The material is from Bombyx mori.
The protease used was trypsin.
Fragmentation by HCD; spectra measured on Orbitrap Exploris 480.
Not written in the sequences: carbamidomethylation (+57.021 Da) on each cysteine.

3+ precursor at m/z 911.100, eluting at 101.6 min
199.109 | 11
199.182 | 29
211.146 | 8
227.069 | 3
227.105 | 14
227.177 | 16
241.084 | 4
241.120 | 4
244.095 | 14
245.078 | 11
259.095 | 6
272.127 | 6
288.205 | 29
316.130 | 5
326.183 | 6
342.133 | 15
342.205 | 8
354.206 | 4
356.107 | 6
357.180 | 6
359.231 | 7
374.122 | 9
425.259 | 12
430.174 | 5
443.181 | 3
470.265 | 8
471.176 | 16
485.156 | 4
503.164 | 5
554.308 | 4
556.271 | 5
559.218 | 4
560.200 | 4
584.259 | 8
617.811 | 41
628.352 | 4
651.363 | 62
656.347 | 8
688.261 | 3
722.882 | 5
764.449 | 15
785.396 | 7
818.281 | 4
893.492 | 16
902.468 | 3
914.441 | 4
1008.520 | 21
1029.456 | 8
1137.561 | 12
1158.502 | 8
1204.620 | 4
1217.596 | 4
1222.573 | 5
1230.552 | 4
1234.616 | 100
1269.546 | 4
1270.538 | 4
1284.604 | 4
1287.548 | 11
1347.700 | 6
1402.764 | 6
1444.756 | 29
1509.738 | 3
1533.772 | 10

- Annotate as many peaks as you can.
  1234.616 -> y10, 651.363 -> y5, 617.811 -> y10++, 199.182 -> a2, 288.205 -> y2, 1444.756 -> y12, 1008.520 -> y8, 227.177 -> b2, 893.492 -> y7, 471.176 -> internal DEEP, 764.449 -> y6, 342.133 -> internal PED, 227.105 -> internal EP, 244.095 -> internal DQ, 1137.561 -> y9, 1287.548 -> b10, 199.109 -> internal EP-CO, 245.078 -> internal ED, 374.122 -> internal EED, 342.205 -> b3, 1158.502 -> b9, 1029.456 -> b8, 656.347 -> b5, 470.265 -> b4, 584.259 -> internal PEDEL, 211.146 -> internal PL, 785.396 -> b6, 1347.700 -> y11, 357.180 -> internal LDQ, 326.183 -> y5++, 259.095 -> internal EE, 722.882 -> y12++, 430.174 -> internal DQW, 503.164 -> internal EEDE, 316.130 -> internal WE, 914.441 -> b7, 1217.596 -> y10-NH3, 241.084 -> internal EE-H2O, 559.218 -> internal DQWE, 628.352 -> a5, 1270.538 -> b10-H2O iso1, 554.308 -> y4, 1269.546 -> b10-H2O, 560.200 -> internal WEED, 227.069 -> internal ED-H2O

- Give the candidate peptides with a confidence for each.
  1) LLDQWEEDEEPLPEDELPEHLR - almost certain

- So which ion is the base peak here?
  m/z 1234.616 is due to y10, that is, the last 10 residues (PEDELPEHLR), charge 1+.